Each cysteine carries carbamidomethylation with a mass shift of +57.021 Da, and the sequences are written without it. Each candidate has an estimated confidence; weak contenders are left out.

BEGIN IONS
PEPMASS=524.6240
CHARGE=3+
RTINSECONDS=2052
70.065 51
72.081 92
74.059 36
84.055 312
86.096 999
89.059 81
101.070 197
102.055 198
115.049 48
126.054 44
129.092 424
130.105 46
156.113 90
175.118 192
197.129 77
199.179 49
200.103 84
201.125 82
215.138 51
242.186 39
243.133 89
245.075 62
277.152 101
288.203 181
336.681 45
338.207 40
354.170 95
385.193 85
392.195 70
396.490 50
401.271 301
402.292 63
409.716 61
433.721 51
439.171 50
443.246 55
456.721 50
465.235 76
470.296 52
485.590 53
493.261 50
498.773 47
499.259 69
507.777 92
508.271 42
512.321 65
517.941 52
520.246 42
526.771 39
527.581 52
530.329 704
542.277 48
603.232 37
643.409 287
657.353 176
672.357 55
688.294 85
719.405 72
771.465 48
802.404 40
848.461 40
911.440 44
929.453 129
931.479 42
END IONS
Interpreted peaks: y1 (175.118), y2 (288.203), y4 (530.329), y5 (643.409), y6 (771.465), y8++ (508.271), b2 (242.186), b4 (470.296), b6 (672.357), b6++ (336.681), b8 (929.453), b8++ (465.235), y4-H2O (512.321), y8-H2O++ (499.259), b7-H2O++ (392.195), b8-H2O (911.440), b8-NH3++ (456.721), int(LS) (201.125), int(IE-CO) (215.138), int(IE) (243.133), int(DE) (245.075), imm. L/I (86.096), imm. Q (101.070), imm. E (102.055)
Candidate sequences:
  IKDLSDEQIEILR | confident
Modifications: none; Chemical formula: C68H118N18O24; Calculated mass: 1570.8566 Da; Error: -4.1 ppm; Backbone bonds with an ion: 9 of 12; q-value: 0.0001; From protein: Small ribosomal subunit protein uS13 (rpsM, A0ABR6VE50); Organism: Pseudomonas taiwanensis; Precursor neutral mass: 1570.850 Da; Order not fixed by the main ion series: I1-K2, D3-L4, E10-I11

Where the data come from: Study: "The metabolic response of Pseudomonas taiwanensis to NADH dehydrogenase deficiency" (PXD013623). Sample source (organism): Pseudomonas taiwanensis. Experimental condition: strain: VLB120; material: cells. Protease used: trypsin. The experiment used 6550 iFunnel Q-TOF LC/MS as its mass spectrometer.